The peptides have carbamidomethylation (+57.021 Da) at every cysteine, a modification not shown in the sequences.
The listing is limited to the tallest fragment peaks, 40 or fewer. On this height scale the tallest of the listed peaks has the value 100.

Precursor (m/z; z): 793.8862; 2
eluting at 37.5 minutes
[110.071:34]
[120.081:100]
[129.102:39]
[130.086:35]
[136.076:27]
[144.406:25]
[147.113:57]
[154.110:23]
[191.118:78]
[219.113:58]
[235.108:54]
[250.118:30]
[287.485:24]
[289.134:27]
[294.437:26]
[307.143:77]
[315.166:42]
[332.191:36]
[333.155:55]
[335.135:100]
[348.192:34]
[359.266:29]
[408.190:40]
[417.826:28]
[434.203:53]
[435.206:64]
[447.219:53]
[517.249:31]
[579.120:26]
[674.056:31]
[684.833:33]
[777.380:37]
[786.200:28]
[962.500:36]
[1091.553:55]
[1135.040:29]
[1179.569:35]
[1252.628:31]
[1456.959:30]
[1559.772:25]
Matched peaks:
* 120.081 = imm. F
* 129.102 = y1-H2O
* 130.086 = y1-NH3
* 136.076 = imm. Y
* 147.113 = y1
* 191.118 = a2
* 219.113 = b2
* 289.134 = y2-H2O
* 307.143 = y2
* 333.155 = b3
* 408.190 = y3
* 684.833 = y11²⁺
* 962.500 = y8
* 1091.553 = y9
* 1179.569 = b10
Candidate: AFNYETRPTVTCK
Reliability: high, 99%
Mods: only the fixed ones
Theoretical neutral mass: 1585.7559 Da
Precursor error: +1.2 ppm
Matched intensity: 45%
Bond coverage: 7 of 12
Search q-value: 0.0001
Protein: Macrophage stimulating 1 (MST1, A0A671WGA4)
Residues: 66-78
Neutral mass: 1585.758 Da
Order not shown by the fragments: A1-F2, T6-V10

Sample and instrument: Sampled organism(s): Sparus aurata. Sample details: material: liver; trial: net handling; time: 45 days. Protease used: trypsin. Data were collected on Q Exactive.